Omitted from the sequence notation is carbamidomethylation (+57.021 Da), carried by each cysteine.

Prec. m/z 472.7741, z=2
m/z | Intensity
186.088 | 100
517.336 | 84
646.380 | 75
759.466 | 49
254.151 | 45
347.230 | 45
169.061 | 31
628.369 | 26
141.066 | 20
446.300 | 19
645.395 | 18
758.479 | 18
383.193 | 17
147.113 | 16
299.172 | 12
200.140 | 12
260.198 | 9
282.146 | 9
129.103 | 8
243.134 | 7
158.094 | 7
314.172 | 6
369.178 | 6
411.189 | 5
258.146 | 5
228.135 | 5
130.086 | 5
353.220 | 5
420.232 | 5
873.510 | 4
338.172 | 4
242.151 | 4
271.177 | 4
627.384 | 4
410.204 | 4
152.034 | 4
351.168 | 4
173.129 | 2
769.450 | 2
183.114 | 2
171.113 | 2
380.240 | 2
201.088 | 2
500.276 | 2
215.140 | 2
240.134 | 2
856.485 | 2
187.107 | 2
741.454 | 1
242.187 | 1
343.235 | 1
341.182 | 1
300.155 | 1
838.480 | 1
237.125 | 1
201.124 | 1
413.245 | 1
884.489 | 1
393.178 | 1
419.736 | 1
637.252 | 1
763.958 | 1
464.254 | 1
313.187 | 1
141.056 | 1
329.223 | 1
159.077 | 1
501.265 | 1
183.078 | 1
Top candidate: ANIQ(+0.98)AVSLK - 0.99
Theoretical neutral mass: 943.5338 Da
Bond coverage: 8 of 8
Protein: Charged multivesicular body protein 2a (CHMP2A, O43633)
Position in protein: 81-89
Taxon: Homo sapiens
Interpreted peaks:
| m/z | ion |
|---|---|
| 186.088 | b2 |
| 517.336 | y5 |
| 646.380 | y6 |
| 759.466 | y7 |
| 347.230 | y3 |
| 169.061 | b2-17 |
| 628.369 | y6-18 |
| 446.300 | y4 |
| 147.113 | y1 |
| 299.172 | b3 |
| 200.140 | NI-28 internal |
| 260.198 | y2 |
| 282.146 | b3-17 |
| 129.103 | y1-18 |
| 243.134 | IQ(+0.98) internal |
| 158.094 | a2 |
| 314.172 | IQ(+0.98)A internal |
| 411.189 | b4-17 |
| 258.146 | AVS internal |
| 228.135 | NI internal |
| 130.086 | y1-17 |
| 873.510 | y8 |
| 271.177 | a3 |
| 410.204 | b4-18 |
| 173.129 | SL-28 internal |
| 183.114 | SL-18 internal |
| 171.113 | AV internal |
| 380.240 | y7^2+ |
| 201.088 | Q(+0.98)A internal |
| 215.140 | y4-17^2+ |
| 240.134 | AVS-18 internal |
| 856.485 | y8-17 |
| 187.107 | VS internal |
| 741.454 | y7-18 |
| 242.187 | y2-18 |
| 300.155 | Q(+0.98)AV internal |
| 201.124 | SL internal |
| 329.223 | y3-18 |

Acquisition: Source species: Homo sapiens. Enzymatic digestion was performed using trypsin. Note that fragmentation was by HCD.